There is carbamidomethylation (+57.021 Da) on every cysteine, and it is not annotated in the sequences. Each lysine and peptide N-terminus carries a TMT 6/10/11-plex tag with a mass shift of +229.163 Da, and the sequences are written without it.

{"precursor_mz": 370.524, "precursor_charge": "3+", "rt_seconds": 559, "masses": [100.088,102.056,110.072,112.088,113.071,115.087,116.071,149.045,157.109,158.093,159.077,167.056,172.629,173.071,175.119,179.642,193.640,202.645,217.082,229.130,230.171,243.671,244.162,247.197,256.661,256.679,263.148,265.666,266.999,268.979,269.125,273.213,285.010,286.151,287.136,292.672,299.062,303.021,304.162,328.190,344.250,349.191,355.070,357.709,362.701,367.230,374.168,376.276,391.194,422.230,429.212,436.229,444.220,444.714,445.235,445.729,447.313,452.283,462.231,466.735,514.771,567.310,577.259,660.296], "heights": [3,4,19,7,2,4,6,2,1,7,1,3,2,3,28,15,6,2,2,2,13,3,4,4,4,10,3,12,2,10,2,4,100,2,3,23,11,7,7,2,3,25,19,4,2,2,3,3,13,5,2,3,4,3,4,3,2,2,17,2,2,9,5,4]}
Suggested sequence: RM[Oxidation]DASER, secure
Modified residues: oxidation on M2
Calculated monoisotopic mass: 1108.5498 Da
Intensity explained: 31%
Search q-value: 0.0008
Measured neutral mass: 1108.550 Da
Residues whose order the peaks leave open: none
Fragment ions: 175.12 is y1 +R; 304.16 is y2 +E; 391.19 is y3 +S; 462.23 is y4 +A; 577.26 is y5 +D; 193.64 is b1++ +R; 157.11 is y1-H2O; 158.09 is y1-NH3; 286.15 is y2-H2O; 287.14 is y2-NH3; 374.17 is y3-NH3; 444.22 is y4-H2O; 660.30 is y6-CH4SO; 349.19 is prec-CH4SO+++; 102.06 is immonium E; 112.09 is immonium R-NH3; 230.17 is cleaved tag

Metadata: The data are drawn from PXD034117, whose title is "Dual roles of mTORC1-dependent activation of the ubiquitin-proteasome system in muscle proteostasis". Sample from Mus musculus. Sample conditions: material: skeletal muscle. Proteolytic enzyme: trypsin. Source instrument: Q Exactive HF.